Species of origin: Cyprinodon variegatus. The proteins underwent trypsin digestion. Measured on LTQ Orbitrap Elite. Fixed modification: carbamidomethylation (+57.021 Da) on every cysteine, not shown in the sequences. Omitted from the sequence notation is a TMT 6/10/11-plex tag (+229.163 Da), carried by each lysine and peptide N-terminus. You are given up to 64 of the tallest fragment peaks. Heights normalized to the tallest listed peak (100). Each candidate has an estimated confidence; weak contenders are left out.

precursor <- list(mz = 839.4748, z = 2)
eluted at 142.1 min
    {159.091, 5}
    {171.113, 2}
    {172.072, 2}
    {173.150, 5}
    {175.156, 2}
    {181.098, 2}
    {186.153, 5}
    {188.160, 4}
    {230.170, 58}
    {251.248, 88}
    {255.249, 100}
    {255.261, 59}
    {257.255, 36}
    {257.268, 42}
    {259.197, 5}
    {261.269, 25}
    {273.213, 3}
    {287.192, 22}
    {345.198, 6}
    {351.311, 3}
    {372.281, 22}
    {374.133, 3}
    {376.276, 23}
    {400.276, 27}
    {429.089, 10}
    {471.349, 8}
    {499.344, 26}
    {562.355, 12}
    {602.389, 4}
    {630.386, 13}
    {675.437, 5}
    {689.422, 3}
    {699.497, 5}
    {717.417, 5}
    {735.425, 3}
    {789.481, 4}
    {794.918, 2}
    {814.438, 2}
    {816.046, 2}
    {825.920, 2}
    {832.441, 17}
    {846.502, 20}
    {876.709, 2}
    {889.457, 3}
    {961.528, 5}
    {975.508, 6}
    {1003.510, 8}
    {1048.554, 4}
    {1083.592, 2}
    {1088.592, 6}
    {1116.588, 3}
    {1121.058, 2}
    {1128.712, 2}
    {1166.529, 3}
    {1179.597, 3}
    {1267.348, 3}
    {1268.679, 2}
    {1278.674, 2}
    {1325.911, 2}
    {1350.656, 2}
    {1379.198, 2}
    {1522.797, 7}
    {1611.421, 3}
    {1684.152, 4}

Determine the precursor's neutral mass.
1676.935 Da = 2 × (m/z − 1.00728).

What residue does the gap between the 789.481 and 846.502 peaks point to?
Observed difference: 57.021. Matching residue: glycine (G). Residue mass: 57.021.

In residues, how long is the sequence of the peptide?
It contains 11 residues.

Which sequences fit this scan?
1. GLVMSN[+0.9840]GNLWK	0.99

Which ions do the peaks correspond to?
159.091	immonium W
230.170	cleaved tag
259.197	a1
287.192	b1
372.281	a2
374.133	internal-SN[+0.9840]GN
376.276	y1
400.276	b2
471.349	a3
499.344	b3
562.355	y2
602.389	a4
630.386	b4
675.437	y3
689.422	a5
717.417	b5
789.481	y4
814.438	b6-H2O
832.441	b6
846.502	y5
889.457	b7
961.528	y6
975.508	a8
1003.510	b8
1048.554	y7
1088.592	a9
1116.588	b9
1179.597	y8
1278.674	y9

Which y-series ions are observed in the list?
y1, y2, y3, y4, y5, y6, y7, y8 and y9.

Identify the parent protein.
Cytochrome P450 2J2-like (A0A3Q2CA23), residues 122 to 132.

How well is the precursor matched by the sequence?
The calculated m/z is 839.4736, so the error is +1.5 ppm.

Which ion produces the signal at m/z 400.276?
At m/z 400.276 the ion is b2, which denotes the first 2 residues (GL), charge 1+.